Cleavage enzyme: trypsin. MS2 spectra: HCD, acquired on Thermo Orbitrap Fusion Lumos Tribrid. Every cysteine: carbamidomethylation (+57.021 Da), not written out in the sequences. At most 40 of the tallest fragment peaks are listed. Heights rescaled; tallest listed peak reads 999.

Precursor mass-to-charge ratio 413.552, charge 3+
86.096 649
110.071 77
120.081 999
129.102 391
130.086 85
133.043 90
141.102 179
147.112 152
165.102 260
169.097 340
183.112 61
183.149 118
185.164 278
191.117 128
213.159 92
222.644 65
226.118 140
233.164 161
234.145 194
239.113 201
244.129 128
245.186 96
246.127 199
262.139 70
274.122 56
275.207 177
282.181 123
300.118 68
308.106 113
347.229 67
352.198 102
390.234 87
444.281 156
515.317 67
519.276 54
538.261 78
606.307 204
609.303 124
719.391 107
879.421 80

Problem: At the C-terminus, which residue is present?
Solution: Lysine, written K.

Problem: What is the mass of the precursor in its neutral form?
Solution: From (m/z − 1.00728) × 3 we get 1237.634 Da.

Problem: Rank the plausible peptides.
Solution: VLFCLSEDKK (confident, 99%)

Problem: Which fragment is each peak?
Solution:
ion	m/z
immonium F	120.081
immonium L/I	86.096
y1-H2O	129.102
a2	185.164
y5	606.307
CL-CO internal	246.127
y2	275.207
y1	147.112
DK internal	244.129
FC internal	308.106
y6	719.391
b2	213.159
immonium C(cam)	133.043
y3	390.234
y1-NH3	130.086
y7	879.421
b9-NH3++	538.261
CL internal	274.122
y4	519.276